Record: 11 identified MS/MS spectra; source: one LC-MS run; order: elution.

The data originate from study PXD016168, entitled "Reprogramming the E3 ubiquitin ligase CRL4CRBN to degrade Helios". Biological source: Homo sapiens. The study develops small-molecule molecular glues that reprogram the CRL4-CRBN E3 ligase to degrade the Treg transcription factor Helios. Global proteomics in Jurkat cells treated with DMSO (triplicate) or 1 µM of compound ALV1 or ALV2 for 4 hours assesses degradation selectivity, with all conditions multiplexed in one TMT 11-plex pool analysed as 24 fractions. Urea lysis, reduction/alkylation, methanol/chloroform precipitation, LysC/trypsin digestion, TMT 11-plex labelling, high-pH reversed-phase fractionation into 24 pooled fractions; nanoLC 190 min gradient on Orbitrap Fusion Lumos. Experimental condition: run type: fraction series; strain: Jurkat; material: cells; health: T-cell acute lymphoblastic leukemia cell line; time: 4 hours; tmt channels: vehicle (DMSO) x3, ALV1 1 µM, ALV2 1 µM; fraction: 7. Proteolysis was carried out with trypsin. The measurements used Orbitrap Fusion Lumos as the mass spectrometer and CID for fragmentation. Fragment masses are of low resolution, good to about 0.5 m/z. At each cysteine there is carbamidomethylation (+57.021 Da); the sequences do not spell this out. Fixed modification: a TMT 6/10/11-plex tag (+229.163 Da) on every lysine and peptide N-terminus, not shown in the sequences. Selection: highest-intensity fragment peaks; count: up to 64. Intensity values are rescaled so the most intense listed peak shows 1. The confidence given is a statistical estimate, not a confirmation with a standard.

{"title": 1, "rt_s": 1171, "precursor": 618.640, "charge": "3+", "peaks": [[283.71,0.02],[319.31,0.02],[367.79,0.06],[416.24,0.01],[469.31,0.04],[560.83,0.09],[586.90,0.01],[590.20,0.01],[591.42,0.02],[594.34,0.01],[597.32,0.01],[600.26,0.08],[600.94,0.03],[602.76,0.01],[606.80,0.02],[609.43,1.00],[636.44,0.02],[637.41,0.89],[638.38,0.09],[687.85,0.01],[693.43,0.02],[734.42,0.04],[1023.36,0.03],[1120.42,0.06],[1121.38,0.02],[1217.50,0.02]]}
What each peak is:
283.71: b4^2+
319.31: b5^2+
367.79: b6^2+
469.31: b3
560.83: y11^2+
600.26: y12-H2O^2+
609.43: y12^2+
637.41: b5
638.38: b5 isotope
693.43: y14^2+
734.42: b6
1023.36: y10
1120.42: y11
1121.38: y11 isotope
1217.50: y12
Peptide: APAPAPPPSGSTSCGDR
Probability: 0.90
Lower-ranked matches: none

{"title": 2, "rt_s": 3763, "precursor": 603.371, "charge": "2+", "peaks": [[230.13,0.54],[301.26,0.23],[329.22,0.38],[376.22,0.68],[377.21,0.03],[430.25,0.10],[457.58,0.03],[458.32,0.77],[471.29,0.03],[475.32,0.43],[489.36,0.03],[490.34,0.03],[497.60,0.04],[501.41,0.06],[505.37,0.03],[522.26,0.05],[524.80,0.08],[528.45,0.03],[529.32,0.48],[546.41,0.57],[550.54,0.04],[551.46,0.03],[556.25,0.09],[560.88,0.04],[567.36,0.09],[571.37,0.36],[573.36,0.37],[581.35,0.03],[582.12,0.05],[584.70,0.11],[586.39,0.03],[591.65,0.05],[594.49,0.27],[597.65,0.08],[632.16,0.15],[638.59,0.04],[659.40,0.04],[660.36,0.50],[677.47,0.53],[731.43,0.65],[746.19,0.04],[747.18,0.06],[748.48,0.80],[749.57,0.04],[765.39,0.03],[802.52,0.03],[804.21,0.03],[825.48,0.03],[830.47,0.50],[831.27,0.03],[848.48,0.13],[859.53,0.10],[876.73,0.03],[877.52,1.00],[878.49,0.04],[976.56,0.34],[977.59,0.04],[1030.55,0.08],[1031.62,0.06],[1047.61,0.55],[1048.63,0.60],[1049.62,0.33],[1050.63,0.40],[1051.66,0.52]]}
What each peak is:
301.26: a1
329.22: b1
376.22: y1
377.21: y1 isotope
430.25: a2
458.32: b2
475.32: y2
501.41: a3
528.45: y3-H2O
529.32: b3
546.41: y3
594.49: parent-H2O^2+
659.40: y4-H2O
660.36: b4
677.47: y4
731.43: b5
748.48: y5
749.57: y5 isotope
802.52: a6
830.47: b6
859.53: y6-H2O
877.52: y6
878.49: y6 isotope
Peptide: VEAMAVK
Probability: 0.99
Lower-ranked matches: none

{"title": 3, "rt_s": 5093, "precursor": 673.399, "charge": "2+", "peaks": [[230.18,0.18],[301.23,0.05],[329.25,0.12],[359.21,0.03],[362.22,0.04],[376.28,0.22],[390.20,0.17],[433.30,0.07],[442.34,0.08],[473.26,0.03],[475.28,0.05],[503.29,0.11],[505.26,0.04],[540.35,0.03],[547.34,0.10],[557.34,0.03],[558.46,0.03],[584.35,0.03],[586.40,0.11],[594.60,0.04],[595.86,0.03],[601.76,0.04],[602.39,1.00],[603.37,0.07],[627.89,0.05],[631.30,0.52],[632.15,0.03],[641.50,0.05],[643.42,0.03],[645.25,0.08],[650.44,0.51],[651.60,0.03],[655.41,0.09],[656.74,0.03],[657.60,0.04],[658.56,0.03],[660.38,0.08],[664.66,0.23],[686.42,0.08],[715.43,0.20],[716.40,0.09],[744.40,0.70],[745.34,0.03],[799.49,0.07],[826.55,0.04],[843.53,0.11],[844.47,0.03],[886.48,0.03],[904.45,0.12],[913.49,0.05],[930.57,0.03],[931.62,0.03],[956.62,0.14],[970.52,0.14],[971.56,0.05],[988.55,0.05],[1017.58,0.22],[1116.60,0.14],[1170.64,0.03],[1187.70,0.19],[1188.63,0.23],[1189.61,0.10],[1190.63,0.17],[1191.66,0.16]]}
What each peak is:
359.21: y1-NH3
362.22: a1
376.28: y1
390.20: b1
475.28: a2
503.29: b2
505.26: y2
584.35: y3-H2O
602.39: y3
631.30: b3
632.15: b3 isotope
664.66: parent-H2O^2+
715.43: y4
716.40: y4 isotope
744.40: b4
745.34: b4 isotope
826.55: y5-NH3
843.53: y5
844.47: y5 isotope
956.62: y6
970.52: b6
971.56: b6 isotope
Peptide: CLQIPEK
Probability: 0.99
Lower-ranked matches: none

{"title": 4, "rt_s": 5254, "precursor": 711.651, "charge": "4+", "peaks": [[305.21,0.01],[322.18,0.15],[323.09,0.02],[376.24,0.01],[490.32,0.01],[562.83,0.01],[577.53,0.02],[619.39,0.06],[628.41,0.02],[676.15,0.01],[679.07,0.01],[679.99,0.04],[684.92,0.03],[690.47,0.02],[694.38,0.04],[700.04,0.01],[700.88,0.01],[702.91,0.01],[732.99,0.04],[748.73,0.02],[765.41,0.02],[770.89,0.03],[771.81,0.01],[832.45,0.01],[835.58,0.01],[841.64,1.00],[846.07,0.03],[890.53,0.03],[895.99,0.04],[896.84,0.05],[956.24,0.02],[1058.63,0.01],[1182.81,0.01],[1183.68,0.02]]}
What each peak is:
322.18: y2
577.53: y7^2+
690.47: y9^2+
732.99: b10^2+
770.89: b15^3+
841.64: b17^3+
846.07: b12^2+
956.24: y12^2+
Peptide: ATETTSLSSKPEYVKPDFR
Probability: 0.90
Lower-ranked matches: none

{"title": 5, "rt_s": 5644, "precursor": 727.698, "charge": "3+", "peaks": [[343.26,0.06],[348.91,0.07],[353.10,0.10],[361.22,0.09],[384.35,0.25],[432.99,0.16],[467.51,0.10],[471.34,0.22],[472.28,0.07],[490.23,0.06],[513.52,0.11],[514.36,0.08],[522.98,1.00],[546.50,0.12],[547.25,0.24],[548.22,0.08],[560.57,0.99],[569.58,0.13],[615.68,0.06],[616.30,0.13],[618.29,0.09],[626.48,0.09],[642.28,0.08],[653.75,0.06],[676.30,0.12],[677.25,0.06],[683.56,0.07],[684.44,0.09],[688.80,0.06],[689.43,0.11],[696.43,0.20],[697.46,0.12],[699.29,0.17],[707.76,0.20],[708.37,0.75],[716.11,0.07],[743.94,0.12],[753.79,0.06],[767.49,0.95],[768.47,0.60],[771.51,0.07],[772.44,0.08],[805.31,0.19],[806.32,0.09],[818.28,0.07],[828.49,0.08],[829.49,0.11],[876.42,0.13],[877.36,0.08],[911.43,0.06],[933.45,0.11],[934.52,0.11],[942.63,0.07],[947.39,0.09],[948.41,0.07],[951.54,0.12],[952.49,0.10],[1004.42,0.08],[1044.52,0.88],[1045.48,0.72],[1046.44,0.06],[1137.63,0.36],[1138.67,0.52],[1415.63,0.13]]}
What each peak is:
343.26: b1
361.22: y3
384.35: b5^2+
432.99: b6^2+
471.34: b2
490.23: y4
522.98: y10^2+
547.25: y5
548.22: y5 isotope
615.68: y11^2+
618.29: b9^2+
676.30: y6
677.25: y6 isotope
688.80: b11^2+
696.43: b4
699.29: y13-NH3^2+ or y13-H2O^2+
707.76: y13^2+
767.49: b5
768.47: b5 isotope
805.31: y7
806.32: y7 isotope
876.42: y8
877.36: y8 isotope
933.45: b7-H2O
947.39: y9
948.41: y9 isotope
951.54: b7
1004.42: b17^2+
1044.52: y10
1045.48: y10 isotope
1137.63: b8
Peptide: LQPQAPSWPAAEEGEGER
Probability: 0.99
Lower-ranked matches: none

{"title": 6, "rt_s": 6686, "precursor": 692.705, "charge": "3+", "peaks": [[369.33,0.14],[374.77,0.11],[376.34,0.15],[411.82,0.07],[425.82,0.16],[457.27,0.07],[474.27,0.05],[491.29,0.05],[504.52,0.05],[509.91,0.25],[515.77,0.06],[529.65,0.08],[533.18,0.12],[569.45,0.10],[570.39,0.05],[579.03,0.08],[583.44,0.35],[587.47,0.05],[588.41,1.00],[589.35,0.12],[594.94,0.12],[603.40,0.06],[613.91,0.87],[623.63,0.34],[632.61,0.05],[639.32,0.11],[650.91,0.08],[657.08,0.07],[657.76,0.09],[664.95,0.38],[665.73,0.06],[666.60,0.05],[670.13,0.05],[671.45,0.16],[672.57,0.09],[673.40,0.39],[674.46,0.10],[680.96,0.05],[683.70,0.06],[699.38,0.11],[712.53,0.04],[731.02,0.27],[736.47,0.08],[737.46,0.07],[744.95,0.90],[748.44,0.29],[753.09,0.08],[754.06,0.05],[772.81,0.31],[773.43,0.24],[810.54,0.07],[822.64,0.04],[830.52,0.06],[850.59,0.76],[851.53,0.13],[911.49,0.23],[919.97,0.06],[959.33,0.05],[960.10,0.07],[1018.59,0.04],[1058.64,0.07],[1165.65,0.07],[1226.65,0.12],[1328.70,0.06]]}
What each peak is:
369.33: b4^2+
374.77: y4^2+
376.34: y1
425.82: b5^2+
491.29: y2
509.91: b7^2+
583.44: b8^2+
588.41: y3
589.35: y3 isotope
613.91: y8^2+
664.95: b9^2+
744.95: b10^2+
748.44: y4
850.59: b5
851.53: b5 isotope
911.49: y5
1018.59: b7
1058.64: y6
1165.65: b8
1226.65: y8
1328.70: b9
Peptide: QLHEIPAFYCPDK
Probability: 0.99
Lower-ranked matches: none

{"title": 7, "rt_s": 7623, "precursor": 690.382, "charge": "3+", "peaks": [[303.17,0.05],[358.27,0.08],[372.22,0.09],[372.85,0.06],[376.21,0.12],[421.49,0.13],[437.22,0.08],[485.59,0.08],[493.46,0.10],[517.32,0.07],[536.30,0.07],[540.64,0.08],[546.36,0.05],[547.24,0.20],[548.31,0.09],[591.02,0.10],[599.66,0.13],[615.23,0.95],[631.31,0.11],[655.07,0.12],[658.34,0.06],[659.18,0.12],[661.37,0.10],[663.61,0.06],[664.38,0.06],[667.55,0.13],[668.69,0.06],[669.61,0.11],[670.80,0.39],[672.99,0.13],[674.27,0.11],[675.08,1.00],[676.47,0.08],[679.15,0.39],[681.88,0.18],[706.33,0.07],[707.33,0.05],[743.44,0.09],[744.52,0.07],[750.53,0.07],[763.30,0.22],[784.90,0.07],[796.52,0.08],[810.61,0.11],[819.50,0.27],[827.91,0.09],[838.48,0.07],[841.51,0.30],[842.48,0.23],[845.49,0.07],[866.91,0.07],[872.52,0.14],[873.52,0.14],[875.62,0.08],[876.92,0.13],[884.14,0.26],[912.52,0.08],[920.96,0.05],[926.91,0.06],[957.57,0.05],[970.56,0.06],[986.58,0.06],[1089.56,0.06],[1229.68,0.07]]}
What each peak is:
303.17: y2
372.22: a2 or b5^2+
421.49: y7^2+
493.46: b7^2+
517.32: y4
547.24: b3
548.31: b3 isotope
599.66: y10^2+
615.23: b9^2+
631.31: y5
743.44: b5
827.91: b13^2+
841.51: y7
872.52: b6
884.14: b14^2+
957.57: a7
970.56: y8
Peptide: VAM[+15.9949]PVELNEPLNTLQR
Probability: 0.99
Lower-ranked matches: none

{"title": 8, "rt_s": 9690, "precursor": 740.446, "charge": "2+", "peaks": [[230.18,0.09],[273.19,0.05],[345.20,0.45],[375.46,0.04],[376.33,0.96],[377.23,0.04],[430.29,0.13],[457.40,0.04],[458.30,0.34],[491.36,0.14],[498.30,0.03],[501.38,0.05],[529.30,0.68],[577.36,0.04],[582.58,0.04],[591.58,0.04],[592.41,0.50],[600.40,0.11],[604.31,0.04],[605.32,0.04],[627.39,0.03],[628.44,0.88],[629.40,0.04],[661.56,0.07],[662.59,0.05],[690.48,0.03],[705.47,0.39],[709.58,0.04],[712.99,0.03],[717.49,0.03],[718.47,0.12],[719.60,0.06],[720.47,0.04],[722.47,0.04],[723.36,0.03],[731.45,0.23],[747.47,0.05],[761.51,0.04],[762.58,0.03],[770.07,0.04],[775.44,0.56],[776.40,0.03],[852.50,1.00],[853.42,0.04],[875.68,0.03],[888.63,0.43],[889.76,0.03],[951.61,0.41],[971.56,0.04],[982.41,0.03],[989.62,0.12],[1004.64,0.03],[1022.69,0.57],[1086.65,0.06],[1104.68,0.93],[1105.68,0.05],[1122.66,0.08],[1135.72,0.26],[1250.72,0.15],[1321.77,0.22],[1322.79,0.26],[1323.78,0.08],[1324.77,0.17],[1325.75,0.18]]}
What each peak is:
345.20: b1
376.33: y1
377.23: y1 isotope
430.29: a2
458.30: b2
491.36: y2
501.38: a3
529.30: b3
592.41: y3
600.40: a4
628.44: b4
629.40: b4 isotope
705.47: y4
731.45: parent-H2O^2+
747.47: a5
775.44: b5
776.40: b5 isotope
852.50: y5
853.42: y5 isotope
888.63: b6
889.76: b6 isotope
951.61: y6
971.56: b7-H2O
989.62: b7
1004.64: y7-H2O
1022.69: y7
1086.65: b8-H2O
1104.68: b8
1105.68: b8 isotope
1135.72: y8
Peptide: DIAVFITDK
Probability: 0.99
Lower-ranked matches: none

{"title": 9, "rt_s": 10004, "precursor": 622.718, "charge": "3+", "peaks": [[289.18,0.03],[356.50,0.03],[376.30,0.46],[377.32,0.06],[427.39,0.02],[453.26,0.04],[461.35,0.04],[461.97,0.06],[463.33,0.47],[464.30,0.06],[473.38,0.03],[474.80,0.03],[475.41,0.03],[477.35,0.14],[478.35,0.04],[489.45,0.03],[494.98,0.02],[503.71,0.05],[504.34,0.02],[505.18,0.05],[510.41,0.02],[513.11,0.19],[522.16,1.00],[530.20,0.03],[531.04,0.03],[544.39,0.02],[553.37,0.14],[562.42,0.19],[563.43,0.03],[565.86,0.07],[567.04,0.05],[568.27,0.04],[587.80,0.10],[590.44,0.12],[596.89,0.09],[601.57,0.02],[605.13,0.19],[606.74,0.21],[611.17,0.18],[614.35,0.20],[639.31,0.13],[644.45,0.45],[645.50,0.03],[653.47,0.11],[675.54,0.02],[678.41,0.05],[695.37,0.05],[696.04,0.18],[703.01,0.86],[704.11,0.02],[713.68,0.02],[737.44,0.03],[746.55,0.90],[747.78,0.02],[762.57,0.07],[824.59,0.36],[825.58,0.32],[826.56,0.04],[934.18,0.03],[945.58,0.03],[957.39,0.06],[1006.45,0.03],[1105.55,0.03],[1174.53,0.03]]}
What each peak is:
376.30: y1
377.32: y1 isotope
461.35: b7^2+
473.38: y6^2+
477.35: y2
478.35: y2 isotope
513.11: y7-H2O^2+
522.16: y7^2+
590.44: y3
614.35: b4
639.31: b10^2+
653.47: y10-H2O^2+
762.57: y12^2+
824.59: b6
945.58: y6
Peptide: IISAPLPPEELTK
Probability: 0.99
Lower-ranked matches: none

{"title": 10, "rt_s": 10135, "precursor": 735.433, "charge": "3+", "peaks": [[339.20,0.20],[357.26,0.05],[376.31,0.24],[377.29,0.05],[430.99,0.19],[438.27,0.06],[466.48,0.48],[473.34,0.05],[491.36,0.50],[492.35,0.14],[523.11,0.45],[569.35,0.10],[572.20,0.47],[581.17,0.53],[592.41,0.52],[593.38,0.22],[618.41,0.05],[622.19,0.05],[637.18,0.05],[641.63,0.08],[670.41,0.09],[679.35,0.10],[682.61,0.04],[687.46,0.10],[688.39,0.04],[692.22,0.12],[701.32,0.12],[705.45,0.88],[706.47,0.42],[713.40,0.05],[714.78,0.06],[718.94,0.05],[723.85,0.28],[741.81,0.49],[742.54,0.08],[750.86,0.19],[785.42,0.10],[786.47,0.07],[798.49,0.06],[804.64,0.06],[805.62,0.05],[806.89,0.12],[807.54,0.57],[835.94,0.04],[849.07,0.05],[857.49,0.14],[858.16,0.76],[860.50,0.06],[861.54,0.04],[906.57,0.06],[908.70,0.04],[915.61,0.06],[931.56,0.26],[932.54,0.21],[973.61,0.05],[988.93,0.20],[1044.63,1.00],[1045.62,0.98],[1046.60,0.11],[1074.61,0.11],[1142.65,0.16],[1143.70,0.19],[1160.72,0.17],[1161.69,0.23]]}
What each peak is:
376.31: y1
377.29: y1 isotope
430.99: b6^2+
466.48: b7^2+
473.34: y2-H2O
491.36: y2
492.35: y2 isotope
523.11: b8^2+
581.17: y9^2+
592.41: y3
593.38: y3 isotope
618.41: b4
687.46: y4-H2O
701.32: b12^2+
705.45: y4
706.47: y4 isotope
713.40: b5-H2O
750.86: b13^2+
804.64: y5
806.89: b14^2+
857.49: b15^2+
860.50: b6
861.54: b6 isotope
931.56: b7
1044.63: b8
1142.65: y9-H2O
1143.70: y9-NH3
1160.72: y9
Peptide: VTTSLEALPTGTVLTDK
Probability: 0.99
Lower-ranked matches: none

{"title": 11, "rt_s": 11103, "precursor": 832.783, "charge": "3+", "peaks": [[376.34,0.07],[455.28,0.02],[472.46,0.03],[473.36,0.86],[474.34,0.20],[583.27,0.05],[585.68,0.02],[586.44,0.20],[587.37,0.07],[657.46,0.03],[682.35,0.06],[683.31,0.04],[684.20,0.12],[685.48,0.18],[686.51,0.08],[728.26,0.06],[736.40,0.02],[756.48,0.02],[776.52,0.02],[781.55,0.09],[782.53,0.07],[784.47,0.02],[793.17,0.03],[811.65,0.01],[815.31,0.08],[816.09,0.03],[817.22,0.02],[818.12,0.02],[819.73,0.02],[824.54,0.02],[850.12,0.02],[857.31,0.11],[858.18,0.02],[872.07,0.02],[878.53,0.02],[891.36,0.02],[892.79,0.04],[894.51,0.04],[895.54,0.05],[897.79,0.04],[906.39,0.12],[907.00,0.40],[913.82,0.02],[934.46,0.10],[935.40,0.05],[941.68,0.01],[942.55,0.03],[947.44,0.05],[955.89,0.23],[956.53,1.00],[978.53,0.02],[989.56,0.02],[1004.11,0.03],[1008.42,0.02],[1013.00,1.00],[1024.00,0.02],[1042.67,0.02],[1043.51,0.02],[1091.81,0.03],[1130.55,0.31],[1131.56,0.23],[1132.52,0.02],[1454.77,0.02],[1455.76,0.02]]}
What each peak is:
376.34: y1
473.36: y2
474.34: y2 isotope
586.44: y3
587.37: y3 isotope
684.20: y10^2+
685.48: y4
686.51: y4 isotope
736.40: b4
815.31: b5-H2O
857.31: b13^2+
895.54: y6-H2O
906.39: a6 or b14^2+
934.46: b6
935.40: b6 isotope
955.89: b15^2+
1013.00: b16^2+
1042.67: y7
1043.51: y7 isotope
1130.55: b8
1131.56: b8 isotope
1454.77: b11
Peptide: DM[+15.9949]EDPTPVPNIEEVVLPK
Probability: 0.99
Lower-ranked matches: none